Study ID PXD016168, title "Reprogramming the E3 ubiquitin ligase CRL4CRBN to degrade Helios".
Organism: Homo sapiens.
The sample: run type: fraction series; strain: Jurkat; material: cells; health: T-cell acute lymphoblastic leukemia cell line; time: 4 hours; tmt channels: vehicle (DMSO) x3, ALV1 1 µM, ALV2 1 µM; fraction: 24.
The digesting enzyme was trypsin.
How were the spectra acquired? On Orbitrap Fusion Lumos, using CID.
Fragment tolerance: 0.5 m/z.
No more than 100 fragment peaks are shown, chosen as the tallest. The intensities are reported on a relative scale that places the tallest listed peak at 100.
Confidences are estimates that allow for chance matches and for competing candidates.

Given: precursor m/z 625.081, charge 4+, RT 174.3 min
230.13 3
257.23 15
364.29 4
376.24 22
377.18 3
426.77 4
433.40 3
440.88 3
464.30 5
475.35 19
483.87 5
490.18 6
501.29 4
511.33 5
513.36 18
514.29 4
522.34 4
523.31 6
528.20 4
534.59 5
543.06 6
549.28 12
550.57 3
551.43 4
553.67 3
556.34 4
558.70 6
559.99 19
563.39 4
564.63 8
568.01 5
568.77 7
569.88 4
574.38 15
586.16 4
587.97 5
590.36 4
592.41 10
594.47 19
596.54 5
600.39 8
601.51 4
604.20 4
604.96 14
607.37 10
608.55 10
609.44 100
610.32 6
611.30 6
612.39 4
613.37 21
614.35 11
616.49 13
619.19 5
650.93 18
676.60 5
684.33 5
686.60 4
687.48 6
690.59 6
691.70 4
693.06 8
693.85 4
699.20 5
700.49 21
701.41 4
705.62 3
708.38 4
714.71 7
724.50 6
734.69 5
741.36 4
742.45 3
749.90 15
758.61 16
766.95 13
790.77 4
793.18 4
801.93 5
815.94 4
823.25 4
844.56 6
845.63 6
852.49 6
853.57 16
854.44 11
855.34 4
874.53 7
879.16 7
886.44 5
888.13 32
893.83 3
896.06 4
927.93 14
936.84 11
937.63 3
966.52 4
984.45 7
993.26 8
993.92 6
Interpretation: [+229.1629]-MSYLELM[+15.9949]EHPFFTLHK[+229.1629]
Match confidence: 98%
Calculated monoisotopic mass: 2496.2951 Da
Explained intensity: 32%
Cleavages seen: 9 of 15
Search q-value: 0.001
Protein match: Dual specificity mitogen-activated protein kinase kinase 3 (MAP2K3, P46734)
Protein positions: 314-329
Species: Homo sapiens
Identified fragments: 257.23 y2++; 376.24 y1; 377.18 y1 M+1; 513.36 y2; 514.29 y2 M+1; 549.28 y11+++; 559.99 y7++; 609.44 y3-NH3; 610.32 y3-NH3 M+1; 611.30 b3; 724.50 b4; 853.57 b5; 854.44 b5 M+1; 874.53 y5; 936.84 b13++; 966.52 b6; 993.26 b14++